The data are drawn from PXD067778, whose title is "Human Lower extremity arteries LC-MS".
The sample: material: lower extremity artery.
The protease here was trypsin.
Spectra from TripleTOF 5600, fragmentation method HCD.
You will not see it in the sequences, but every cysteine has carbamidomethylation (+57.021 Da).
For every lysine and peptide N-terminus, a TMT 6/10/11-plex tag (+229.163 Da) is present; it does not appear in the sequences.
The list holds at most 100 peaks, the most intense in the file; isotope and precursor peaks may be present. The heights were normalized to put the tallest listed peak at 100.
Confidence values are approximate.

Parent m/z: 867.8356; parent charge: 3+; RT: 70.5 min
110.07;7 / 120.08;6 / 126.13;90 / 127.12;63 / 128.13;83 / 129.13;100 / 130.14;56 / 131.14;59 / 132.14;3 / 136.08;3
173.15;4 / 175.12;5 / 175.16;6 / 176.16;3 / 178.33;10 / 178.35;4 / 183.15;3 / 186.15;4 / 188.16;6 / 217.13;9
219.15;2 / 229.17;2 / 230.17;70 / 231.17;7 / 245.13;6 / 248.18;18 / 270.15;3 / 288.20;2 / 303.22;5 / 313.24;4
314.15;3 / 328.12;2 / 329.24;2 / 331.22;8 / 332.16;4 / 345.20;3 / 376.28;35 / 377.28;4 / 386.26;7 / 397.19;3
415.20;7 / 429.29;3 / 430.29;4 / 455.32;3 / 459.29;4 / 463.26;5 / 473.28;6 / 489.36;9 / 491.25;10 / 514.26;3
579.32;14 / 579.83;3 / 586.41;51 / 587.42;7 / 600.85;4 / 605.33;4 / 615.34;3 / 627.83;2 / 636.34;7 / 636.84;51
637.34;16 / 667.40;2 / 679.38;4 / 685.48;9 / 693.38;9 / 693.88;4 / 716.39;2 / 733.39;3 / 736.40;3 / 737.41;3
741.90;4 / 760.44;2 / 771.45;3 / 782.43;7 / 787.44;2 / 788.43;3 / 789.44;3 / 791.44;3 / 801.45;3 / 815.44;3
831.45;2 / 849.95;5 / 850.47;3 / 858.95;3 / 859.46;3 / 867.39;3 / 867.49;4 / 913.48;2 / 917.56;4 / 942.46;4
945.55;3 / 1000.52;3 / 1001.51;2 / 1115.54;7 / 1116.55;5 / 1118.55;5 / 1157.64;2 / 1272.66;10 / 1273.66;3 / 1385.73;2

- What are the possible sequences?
  - TCPKPDDLPFSTVVPLK [0.99]

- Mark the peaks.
  376.28 is y1; 489.36 is y2; 586.41 is y3; 685.48 is y4; 331.22 is b1; 491.25 is b2; 945.55 is b4; 473.28 is b4++; 1157.64 is b6; 579.32 is b6++; 1272.66 is b7; 636.84 is b7++; 693.38 is b8++; 741.90 is b9++; 815.44 is b10++; 858.95 is b11++; 771.45 is y12-H2O++; 627.83 is b7-H2O++; 733.39 is b9-NH3++; 849.95 is b11-H2O++; 303.22 is a1; 463.26 is a2; 917.56 is a4; 217.13 is int. PF-CO; 245.13 is int. PF; 314.15 is int. PFS-H2O; 328.12 is int. PDD; 332.16 is int. PFS; 455.32 is int. PK; 667.40 is int. PKPD; 782.43 is int. PKPDD; 120.08 is F immonium; 230.17 is whole tag; 126.13 is tag reporter; 127.12 is tag reporter; 128.13 is tag reporter; 129.13 is tag reporter; 130.14 is tag reporter; 131.14 is tag reporter; 132.14 is tag reporter isotope; 231.17 is whole tag isotope; 377.28 is y1 isotope; 579.83 is b6++ isotope; 587.42 is y3 isotope; 637.34 is b7++ isotope; 693.88 is b8++ isotope; 1273.66 is b7 isotope